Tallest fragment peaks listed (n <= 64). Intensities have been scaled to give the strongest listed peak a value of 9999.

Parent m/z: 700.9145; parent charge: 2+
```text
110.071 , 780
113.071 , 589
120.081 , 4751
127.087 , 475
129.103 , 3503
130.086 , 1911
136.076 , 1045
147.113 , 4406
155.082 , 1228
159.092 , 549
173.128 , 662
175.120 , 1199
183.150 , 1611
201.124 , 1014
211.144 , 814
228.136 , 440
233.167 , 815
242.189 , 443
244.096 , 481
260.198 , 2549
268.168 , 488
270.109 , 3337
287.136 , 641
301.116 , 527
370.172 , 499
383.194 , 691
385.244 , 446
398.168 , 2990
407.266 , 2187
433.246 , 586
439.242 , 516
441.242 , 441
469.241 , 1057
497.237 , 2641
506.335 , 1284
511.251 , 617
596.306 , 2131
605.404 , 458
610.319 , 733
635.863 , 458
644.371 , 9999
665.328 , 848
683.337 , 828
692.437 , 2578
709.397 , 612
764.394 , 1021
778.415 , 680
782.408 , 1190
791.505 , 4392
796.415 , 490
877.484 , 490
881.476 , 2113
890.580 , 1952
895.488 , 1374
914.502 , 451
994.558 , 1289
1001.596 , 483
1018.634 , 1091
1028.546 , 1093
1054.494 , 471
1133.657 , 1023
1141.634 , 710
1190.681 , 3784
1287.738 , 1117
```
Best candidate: IPGDQVVSVVFIK, high, 99%
Share of listed intensity explained: 81% | Protein match: Basement membrane-specific heparan sulfate proteoglycan core protein (HSPG2, P98160) | Neutral mass: 1399.814 Da
Ions assigned:
```text
110.071 , 780 [unassigned]
113.071 , 589 [unassigned]
120.081 , 4751 [imm. F]
127.087 , 475 [internal PG-CO]
129.103 , 3503 [y_1-H2O]
130.086 , 1911 [y_1-NH3]
136.076 , 1045 [unassigned]
147.113 , 4406 [y_1]
155.082 , 1228 [internal PG]
159.092 , 549 [unassigned]
173.128 , 662 [unassigned]
175.120 , 1199 [unassigned]
183.150 , 1611 [a_2]
201.124 , 1014 [unassigned]
211.144 , 814 [b_2]
228.136 , 440 [internal QV]
233.167 , 815 [unassigned]
242.189 , 443 [y_2-H2O]
244.096 , 481 [internal DQ]
260.198 , 2549 [y_2]
268.168 , 488 [b_3]
270.109 , 3337 [internal PGD]
287.136 , 641 [unassigned]
301.116 , 527 [internal GDQ]
370.172 , 499 [unassigned]
383.194 , 691 [b_4]
385.244 , 446 [internal VVSV]
398.168 , 2990 [internal PGDQ]
407.266 , 2187 [y_3]
433.246 , 586 [internal SVVF]
439.242 , 516 [unassigned]
441.242 , 441 [unassigned]
469.241 , 1057 [unassigned]
497.237 , 2641 [internal PGDQV]
506.335 , 1284 [y_4]
511.251 , 617 [b_5]
596.306 , 2131 [internal PGDQVV]
605.404 , 458 [y_5]
610.319 , 733 [b_6]
635.863 , 458 [y_12-NH3^2+]
644.371 , 9999 [y_12^2+]
665.328 , 848 [unassigned]
683.337 , 828 [unassigned]
692.437 , 2578 [y_6]
709.397 , 612 [b_7]
764.394 , 1021 [unassigned]
778.415 , 680 [b_8-H2O]
782.408 , 1190 [unassigned]
791.505 , 4392 [y_7]
796.415 , 490 [b_8]
877.484 , 490 [b_9-H2O]
881.476 , 2113 [unassigned]
890.580 , 1952 [y_8]
895.488 , 1374 [b_9]
914.502 , 451 [unassigned]
994.558 , 1289 [b_10]
1001.596 , 483 [y_9-NH3]
1018.634 , 1091 [y_9]
1028.546 , 1093 [unassigned]
1054.494 , 471 [unassigned]
1133.657 , 1023 [y_10]
1141.634 , 710 [b_11]
1190.681 , 3784 [y_11]
1287.738 , 1117 [y_12]
```

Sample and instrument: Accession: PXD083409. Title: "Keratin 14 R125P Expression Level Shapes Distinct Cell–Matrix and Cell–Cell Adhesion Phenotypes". Sample origin: Homo sapiens. Sample conditions: material: integrin adhesion complexes from keratinocytes; time: 72 h culture; extract: DTBP-crosslinked integrin adhesion complex isolation, in-gel trypsin digestion. The protein sample was treated with trypsin for digestion. The instrument was Q Exactive HF.